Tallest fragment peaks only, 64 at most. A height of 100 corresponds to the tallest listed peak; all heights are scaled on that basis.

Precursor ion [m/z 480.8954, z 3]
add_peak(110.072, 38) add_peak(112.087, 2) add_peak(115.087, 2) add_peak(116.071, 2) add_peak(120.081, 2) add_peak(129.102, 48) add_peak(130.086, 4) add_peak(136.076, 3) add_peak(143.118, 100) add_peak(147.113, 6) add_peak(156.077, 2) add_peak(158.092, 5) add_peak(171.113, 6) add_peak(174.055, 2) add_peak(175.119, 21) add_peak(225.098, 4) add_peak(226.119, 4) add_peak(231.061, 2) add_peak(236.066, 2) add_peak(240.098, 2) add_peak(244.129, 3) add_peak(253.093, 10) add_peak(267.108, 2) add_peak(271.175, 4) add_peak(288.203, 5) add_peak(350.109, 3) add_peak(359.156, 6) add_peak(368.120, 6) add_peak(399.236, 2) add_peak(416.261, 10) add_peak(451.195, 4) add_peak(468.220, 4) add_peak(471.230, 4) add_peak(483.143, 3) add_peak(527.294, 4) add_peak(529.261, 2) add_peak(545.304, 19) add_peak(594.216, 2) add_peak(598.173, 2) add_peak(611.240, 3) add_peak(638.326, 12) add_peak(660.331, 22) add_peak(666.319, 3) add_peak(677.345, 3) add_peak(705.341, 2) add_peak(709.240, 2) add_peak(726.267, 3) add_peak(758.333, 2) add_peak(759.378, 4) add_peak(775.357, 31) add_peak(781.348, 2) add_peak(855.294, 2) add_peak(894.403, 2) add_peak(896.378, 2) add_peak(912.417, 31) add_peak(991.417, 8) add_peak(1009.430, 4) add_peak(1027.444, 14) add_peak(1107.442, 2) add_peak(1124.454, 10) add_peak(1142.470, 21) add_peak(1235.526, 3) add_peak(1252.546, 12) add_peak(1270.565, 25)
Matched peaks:
ion	m/z
y1 +R	175.12
y2 +L	288.20
y3 +Q	416.26
y4 +E	545.30
y5 +D	660.33
y6 +D	775.36
y7 +H	912.42
y8 +D	1027.44
y9 +D	1142.47
y10 +K	1270.57
b2 +GI	171.11
b5 +KDD	529.26
b6 +H	666.32
b7 +D	781.35
b8 +D	896.38
y1-NH3	158.09
y2-NH3	271.18
y3-NH3	399.24
y4-H2O	527.29
y6-NH3	758.33
y7-H2O	894.40
y8-H2O	1009.43
y9-H2O	1124.45
y10-H2O	1252.55
a2	143.12
a6	638.33
DH-CO internal	225.10
DD internal	231.06
KD internal	244.13
DH internal	253.09
KDD internal	359.16
DDH internal	368.12
DDHD internal	483.14
imm(H)	110.07
imm(R-NH3)	112.09
Ranked matches:
* GIKDDHDDEQLR [secure]
Modifications: none
Molecular formula: C58H93N19O24
Mass error: +0.2 ppm
Matched intensity: 77%
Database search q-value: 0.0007
Termini: one end was not made by the enzyme
Residues whose order the peaks leave open: G1-I2

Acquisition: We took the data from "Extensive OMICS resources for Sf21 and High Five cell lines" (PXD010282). Species in the dataset: Spodoptera frugiperda and Trichoplusia ni. Recorded for this sample: strain: Sf21; material: cells; extract: tryptic peptides, high pH reversed-phase prefractionated; method: MaxQuant Andromeda peak list, HCD FTMS. The proteins underwent trypsin digestion. Charge deconvolution was applied to those fragments whose charge was readable.